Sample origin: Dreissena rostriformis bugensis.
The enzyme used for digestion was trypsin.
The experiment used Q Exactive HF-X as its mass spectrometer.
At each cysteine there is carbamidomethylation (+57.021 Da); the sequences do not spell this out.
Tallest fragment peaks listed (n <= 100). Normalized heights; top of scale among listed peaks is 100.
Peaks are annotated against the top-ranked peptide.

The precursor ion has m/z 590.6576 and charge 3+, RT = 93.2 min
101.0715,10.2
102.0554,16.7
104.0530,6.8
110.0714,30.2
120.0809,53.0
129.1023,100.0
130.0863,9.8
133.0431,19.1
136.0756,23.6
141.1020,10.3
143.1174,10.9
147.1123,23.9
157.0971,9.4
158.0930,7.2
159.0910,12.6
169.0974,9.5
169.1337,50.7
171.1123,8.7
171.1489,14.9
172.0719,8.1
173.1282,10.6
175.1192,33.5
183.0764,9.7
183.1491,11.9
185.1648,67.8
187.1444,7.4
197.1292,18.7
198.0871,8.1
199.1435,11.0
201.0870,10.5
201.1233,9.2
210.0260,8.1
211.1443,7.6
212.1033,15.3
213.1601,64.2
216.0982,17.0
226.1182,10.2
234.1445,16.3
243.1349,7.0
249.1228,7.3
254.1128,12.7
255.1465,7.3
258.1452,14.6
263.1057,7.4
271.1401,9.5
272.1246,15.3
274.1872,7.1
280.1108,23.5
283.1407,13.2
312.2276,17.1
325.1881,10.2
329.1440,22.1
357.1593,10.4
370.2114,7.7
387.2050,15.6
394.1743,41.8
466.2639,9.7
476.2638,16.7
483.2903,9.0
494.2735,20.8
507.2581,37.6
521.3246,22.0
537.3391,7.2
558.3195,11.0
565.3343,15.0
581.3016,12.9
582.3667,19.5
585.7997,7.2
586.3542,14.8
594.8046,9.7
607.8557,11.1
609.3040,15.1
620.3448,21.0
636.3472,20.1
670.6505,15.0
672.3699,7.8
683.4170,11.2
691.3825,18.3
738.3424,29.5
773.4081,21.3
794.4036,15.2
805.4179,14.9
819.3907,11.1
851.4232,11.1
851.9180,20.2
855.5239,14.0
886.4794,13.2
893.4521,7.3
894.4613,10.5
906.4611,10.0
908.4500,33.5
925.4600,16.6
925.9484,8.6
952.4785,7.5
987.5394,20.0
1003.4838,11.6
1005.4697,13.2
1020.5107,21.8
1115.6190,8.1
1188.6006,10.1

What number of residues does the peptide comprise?
17 residues in total.

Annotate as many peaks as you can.
147.1123 (y(1)); 234.1445 (y(2)); 394.1743 (y(3)); 507.2581 (y(4)); 620.3448 (y(5)); 691.3825 (y(6)); 805.4179 (y(7)); 906.4611 (y(8)); 1020.5107 (y(9)); 1188.6006 (y(11)); 594.8046 (y(11)²⁺); 213.1601 (b(2)); 312.2276 (b(3)); 129.1023 (y(1)-H2O); 130.0863 (y(1)-NH3); 1003.4838 (y(9)-NH3); 585.7997 (y(11)-H2O²⁺); 565.3343 (b(6)-NH3); 185.1648 (a(2)); 271.1401 (internal VGN); 283.1407 (internal NPA); 387.2050 (internal LIC); 133.0431 (C(cam) immonium)

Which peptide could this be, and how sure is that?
{"VIVVGNPANTNALICSK": "99%"}

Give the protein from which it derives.
Malate dehydrogenase (DPMN_087877, A0A9D4QVX1, Dreissena polymorpha), residues 126 to 142 (not unique: other genes encoding it, 1).

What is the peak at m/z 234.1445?
The ion at m/z 234.1445 is y(2), corresponding to the last 2 residues (SK), charge 1+.